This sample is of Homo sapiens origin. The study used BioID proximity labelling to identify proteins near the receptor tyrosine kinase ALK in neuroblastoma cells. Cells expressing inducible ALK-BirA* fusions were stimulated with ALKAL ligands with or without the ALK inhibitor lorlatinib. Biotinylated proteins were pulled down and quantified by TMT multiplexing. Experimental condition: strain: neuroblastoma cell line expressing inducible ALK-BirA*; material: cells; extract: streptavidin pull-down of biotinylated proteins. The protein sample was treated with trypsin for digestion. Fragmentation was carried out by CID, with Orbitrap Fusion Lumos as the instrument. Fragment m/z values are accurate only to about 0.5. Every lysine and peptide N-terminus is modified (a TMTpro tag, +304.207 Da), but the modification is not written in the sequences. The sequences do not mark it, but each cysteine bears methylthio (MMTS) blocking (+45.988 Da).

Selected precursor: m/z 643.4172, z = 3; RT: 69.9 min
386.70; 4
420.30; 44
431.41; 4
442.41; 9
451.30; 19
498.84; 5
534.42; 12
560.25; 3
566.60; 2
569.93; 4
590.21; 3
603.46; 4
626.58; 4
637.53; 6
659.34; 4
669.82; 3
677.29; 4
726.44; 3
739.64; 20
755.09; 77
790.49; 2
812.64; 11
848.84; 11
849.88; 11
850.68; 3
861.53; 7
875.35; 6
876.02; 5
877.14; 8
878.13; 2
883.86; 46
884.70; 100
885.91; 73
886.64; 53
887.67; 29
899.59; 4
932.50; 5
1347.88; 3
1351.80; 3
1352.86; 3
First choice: LEISNAIKK
Assignment confidence: very high, 98%
Next best: nothing close
Modifications: only the fixed ones
Elemental formula: C69[13C]21H157N15[15N]6O23
Calculated mass: 1927.2288 Da
Explained intensity: 21%
From protein: Nuclear body protein SP140-like protein (SP140L, Q9H930)
Location: 62-70
Species: Homo sapiens
Order not shown by the fragments: L1-N5
What each peak is:
ion	m/z
b5++	431.41
y2++	442.41
y1	451.30
y4++	534.42
p-H2O+++	637.53
b8++	739.64
b5	861.53
y2	883.86
b6	932.50